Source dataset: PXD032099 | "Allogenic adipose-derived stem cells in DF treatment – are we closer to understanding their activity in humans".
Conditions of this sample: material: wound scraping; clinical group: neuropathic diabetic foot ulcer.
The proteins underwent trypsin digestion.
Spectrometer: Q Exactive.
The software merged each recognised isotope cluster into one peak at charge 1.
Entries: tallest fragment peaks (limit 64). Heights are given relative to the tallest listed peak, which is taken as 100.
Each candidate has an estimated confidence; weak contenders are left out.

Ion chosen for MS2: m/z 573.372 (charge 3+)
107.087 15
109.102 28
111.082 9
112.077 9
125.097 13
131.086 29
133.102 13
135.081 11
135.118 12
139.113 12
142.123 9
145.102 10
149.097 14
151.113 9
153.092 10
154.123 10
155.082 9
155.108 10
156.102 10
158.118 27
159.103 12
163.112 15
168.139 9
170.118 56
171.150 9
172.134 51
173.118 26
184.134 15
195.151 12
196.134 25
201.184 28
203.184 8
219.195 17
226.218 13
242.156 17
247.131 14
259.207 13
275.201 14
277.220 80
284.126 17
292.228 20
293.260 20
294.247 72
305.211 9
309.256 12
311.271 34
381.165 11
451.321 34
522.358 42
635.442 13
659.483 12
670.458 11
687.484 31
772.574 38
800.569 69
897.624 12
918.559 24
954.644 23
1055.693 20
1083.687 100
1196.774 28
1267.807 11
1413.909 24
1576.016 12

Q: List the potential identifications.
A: [iTRAQ8plex]-RLLLPGELAK[iTRAQ8plex]
Chance of being right: 99%

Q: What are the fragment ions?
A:
b_7: 1083.69
b_4: 800.57
y_2: 522.36
a_4: 772.57
y_1: 451.32
b_3: 687.48
b_8: 1196.77
y_6: 918.56
b_6: 954.64
a_7: 1055.69
internal-PGE: 284.13
y_3: 635.44
b_5: 897.62
a_3: 659.48
b_3-NH3: 670.46
b_9: 1267.81
cleaved tag: 305.21